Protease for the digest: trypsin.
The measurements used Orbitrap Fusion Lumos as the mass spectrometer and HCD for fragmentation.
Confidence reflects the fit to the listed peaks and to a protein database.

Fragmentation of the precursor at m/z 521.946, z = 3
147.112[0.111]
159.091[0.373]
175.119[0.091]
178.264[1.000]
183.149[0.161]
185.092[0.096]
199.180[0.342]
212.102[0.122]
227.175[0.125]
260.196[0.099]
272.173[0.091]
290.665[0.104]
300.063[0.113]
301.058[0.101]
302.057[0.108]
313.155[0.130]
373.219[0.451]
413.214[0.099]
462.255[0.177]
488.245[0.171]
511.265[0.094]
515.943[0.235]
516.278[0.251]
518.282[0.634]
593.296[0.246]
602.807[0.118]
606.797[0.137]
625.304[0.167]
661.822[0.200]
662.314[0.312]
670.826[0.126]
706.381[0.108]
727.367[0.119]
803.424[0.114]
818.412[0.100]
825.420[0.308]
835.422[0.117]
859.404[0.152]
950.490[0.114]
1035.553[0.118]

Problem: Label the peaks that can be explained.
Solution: 159.09 imm. W, 175.12 y(1), 212.10 b(2)-H2O, 313.16 y(5)++, 373.22 y(3), 413.21 y(7)++, 488.25 y(4), 511.27 b(4)-H2O, 515.94 precursor-H2O+++, 516.28 precursor-H2O+++ M+1, 518.28 y(9)++, 602.81 y(10)-NH3++, 625.30 y(5), 825.42 y(7), 1035.55 y(9)

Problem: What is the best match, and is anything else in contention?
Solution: QTLWPLSIHDPTR
Probability correct: 99%
Also possible: none